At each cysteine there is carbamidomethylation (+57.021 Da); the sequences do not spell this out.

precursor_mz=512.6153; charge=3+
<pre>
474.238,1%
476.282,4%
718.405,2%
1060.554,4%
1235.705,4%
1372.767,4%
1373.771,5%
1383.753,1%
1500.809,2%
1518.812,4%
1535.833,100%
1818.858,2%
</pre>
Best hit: YHRFK[+86.0368]ELSTLR [doubtful, 35%] / something else [leaning, 65%]
Marked peaks:
<pre>
474.238,1% [b6++]
476.282,4% [y4+]
718.405,2% [y6+]
1060.554,4% [b7+]
1235.705,4% [y9+]
1372.767,4% [y10+]
1373.771,5% [y10+ isotope]
1383.753,1% [?]
1500.809,2% [?]
1518.812,4% [?]
1535.833,100% [precursor+]
1818.858,2% [?]
</pre>

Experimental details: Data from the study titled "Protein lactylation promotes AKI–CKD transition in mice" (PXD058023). Sampled organism(s): Mus musculus. Sample conditions: material: kidney. The peptides come from proteins digested with trypsin. MS/MS acquired on timsTOF Pro. Multiply charged fragments may be listed at their singly charged m/z, since the data were charge-deconvoluted.